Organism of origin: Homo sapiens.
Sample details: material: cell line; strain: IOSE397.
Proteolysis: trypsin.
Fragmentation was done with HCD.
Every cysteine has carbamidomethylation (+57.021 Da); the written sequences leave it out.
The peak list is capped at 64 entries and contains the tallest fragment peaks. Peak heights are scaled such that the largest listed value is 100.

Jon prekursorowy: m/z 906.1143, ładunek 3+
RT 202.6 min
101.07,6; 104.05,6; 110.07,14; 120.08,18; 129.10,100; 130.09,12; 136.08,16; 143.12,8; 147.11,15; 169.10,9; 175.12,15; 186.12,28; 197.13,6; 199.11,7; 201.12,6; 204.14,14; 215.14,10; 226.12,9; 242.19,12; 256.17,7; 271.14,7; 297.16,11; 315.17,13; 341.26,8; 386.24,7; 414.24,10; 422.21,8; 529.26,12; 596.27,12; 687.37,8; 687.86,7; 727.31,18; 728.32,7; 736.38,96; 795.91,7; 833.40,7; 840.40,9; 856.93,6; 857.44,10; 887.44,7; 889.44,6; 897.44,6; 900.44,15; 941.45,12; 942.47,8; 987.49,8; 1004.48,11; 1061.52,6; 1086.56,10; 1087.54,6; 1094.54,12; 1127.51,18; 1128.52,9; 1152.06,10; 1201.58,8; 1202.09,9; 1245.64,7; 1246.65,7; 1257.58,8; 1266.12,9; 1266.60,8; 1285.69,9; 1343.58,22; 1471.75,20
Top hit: GKEVDNFVDKLKSEGETIMSSSMGK
Reliability: 99%
Formula: C114H190N30O42S2; Calculated monoisotopic mass: 2715.3095 Da; Cleavages seen: 16 of 24; Neutral mass: 2715.321 Da; Order not fixed by the main ion series: G1-K2, N6-V8, K10-L11, S13-E14, G15-E16, S22-M23
Explained peaks: 104.05 -> imm. M | 120.08 -> imm. F | 129.10 -> y1-H2O | 130.09 -> y1-NH3 | 147.11 -> y1 | 169.10 -> b2-NH3 | 186.12 -> b2 | 197.13 -> internal TI-H2O | 199.11 -> b4-NH3 2+ | 204.14 -> y2 | 215.14 -> internal TI | 242.19 -> internal KL | 297.16 -> b3-H2O | 315.17 -> b3 | 386.24 -> a4 | 414.24 -> b4 | 422.21 -> y4 | 529.26 -> b5 | 596.27 -> y6 | 687.37 -> b12 2+ | 727.31 -> y7 | 840.40 -> y8 | 856.93 -> y16 2+ | 889.44 -> b8 | 900.44 -> parent-NH3 3+ | 941.45 -> y9 | 1004.48 -> b9 | 1094.54 -> y20 2+ | 1127.51 -> y11 | 1152.06 -> y21 2+ | 1201.58 -> y22 2+ | 1245.64 -> b11 | 1246.65 -> b11 13C | 1257.58 -> y23-NH3 2+ | 1266.12 -> y23 2+ | 1343.58 -> y13